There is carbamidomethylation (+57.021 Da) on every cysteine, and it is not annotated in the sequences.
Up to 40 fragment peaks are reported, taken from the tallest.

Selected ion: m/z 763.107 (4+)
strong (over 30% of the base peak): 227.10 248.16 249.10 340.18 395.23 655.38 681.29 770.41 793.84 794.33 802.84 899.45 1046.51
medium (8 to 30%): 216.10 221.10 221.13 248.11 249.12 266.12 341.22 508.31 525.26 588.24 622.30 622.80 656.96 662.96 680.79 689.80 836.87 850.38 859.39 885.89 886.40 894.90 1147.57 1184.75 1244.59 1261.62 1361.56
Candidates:
- QHASSGKFDSM[Oxidation]WPELANTFEDFLFTK (0.99)
Molecular formula: C139H197N33O43S | Protein's organism: Homo sapiens | Observed mass: 3048.399 Da
Ion assignments: 216.10 internal NT; 221.13 internal TF-CO; 227.10 internal PE; 248.11 b2-H2O; 248.16 y2; 249.10 b2-NH3; 249.12 internal TF; 266.12 b2; 340.18 internal PEL; 395.23 y3; 508.31 y4; 525.26 internal PELAN; 588.24 b11-NH3++; 622.30 y10-H2O++; 622.80 y10-NH3++; 655.38 y5; 680.79 b12-H2O++; 681.29 b12-NH3++; 689.80 b12++; 770.41 y6; 793.84 b14-H2O++; 794.33 b14-NH3++; 802.84 b14++; 850.38 b15-H2O++; 859.39 b15++; 885.89 b16-H2O++; 886.40 b16-NH3++; 894.90 b16++; 899.45 y7; 1046.51 y8; 1147.57 y9; 1244.59 y10-NH3; 1261.62 y10; 1361.56 b12-NH3

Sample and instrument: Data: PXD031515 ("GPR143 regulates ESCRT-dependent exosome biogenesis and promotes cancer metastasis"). The sample is from Homo sapiens. Measured on Q Exactive.